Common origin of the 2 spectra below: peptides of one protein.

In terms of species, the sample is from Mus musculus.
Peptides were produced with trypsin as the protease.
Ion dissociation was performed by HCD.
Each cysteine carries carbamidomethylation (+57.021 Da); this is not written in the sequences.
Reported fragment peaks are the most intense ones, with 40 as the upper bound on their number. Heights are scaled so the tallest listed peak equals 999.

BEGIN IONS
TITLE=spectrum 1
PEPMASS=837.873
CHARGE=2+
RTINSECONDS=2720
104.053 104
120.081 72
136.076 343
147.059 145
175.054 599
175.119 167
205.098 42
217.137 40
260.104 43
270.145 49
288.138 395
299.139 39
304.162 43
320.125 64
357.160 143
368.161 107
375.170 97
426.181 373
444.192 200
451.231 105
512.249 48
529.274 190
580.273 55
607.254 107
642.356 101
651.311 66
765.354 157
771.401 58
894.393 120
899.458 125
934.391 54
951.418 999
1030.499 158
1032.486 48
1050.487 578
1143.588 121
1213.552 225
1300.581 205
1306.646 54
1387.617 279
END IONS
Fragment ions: 175.119 -> y(1) +R, 304.162 -> y(2) +E, 451.231 -> y(3) +F, 580.273 -> y(4) +E, 651.311 -> y(5) +A, 765.354 -> y(6) +N, 894.393 -> y(7) +E, 951.418 -> y(8) +G, 1050.487 -> y(9) +V, 1213.552 -> y(10) +Y, 1300.581 -> y(11) +S, 1387.617 -> y(12) +S, 175.054 -> b(1) +(carb)-M, 288.138 -> b(2) +I, 375.170 -> b(3) +S, 934.391 -> y(8)-17, 357.160 -> b(3)-18, 444.192 -> b(4)-18, 607.254 -> b(5)-18, 147.059 -> a(1), 104.053 -> imm M, 120.081 -> imm F, 136.076 -> imm Y
Assignment: (carb)-MISSYVGENAEFER (high)

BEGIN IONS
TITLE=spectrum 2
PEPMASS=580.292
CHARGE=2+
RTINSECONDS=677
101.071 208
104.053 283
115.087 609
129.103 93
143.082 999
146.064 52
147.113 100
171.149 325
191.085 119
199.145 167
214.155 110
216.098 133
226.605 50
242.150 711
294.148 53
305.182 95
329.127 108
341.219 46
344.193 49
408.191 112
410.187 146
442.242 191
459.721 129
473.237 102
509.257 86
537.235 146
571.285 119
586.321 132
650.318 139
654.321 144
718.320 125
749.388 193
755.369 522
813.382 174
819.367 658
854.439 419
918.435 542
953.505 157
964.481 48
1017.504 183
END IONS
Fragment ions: 147.113 -> y(1) +K, 305.182 -> y(3) +SA, 442.242 -> y(4) +H, 571.285 -> y(5) +E, 718.320 -> y(6) +M(ox), 819.367 -> y(7) +T, 410.187 -> y(7)^2, 918.435 -> y(8) +V, 459.721 -> y(8)^2, 1017.504 -> y(9) +V, 509.257 -> y(9)^2, 143.082 -> b(1) +(carb)-V, 242.150 -> b(2) +V, 341.219 -> b(3) +V, 129.103 -> y(1)-18, 654.321 -> y(6)-64, 755.369 -> y(7)-64, 854.439 -> y(8)-64, 953.505 -> y(9)-64, 115.087 -> a(1), 214.155 -> a(2), 171.149 -> internal VV-28, 199.145 -> internal VV, 104.053 -> imm M
Assignment: (carb)-VVVTM(ox)EHSAK (high)

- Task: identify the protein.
  Succinyl-CoA:3-ketoacid coenzyme A transferase 1, mitochondrial (Oxct1, Q9D0K2).

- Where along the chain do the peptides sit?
  MISSYVGENAEFER (111-124), VVVTMEHSAK (437-446).

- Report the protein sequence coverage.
  24/520 residues (5%).